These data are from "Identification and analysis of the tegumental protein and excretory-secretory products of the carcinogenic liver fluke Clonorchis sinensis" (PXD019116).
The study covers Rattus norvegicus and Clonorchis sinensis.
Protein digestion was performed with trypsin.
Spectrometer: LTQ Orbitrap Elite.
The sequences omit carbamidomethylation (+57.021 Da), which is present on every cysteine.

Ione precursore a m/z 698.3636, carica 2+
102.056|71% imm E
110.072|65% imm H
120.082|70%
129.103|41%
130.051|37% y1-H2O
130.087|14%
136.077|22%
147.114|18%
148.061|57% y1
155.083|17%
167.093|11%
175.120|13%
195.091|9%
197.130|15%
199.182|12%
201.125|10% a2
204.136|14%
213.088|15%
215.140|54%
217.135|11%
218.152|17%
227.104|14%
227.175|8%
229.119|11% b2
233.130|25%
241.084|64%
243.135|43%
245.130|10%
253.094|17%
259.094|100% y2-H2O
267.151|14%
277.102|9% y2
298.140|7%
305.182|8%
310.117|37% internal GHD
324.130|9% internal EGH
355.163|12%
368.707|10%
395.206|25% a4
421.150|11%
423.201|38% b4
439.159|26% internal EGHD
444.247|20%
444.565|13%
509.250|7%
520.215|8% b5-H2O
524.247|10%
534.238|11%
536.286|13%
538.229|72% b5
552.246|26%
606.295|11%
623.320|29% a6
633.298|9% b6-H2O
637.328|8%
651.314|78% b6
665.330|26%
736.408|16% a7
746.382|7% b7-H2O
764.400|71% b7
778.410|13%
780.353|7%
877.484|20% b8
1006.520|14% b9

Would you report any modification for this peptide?
None to report.

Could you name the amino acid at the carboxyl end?
Glutamate [E].

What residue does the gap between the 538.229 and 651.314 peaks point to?
Difference 113.085, in line with leucine or isoleucine (L/I) (residue mass 113.084).

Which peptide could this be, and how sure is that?
#1 VEGHDLLLEIEE - 0.99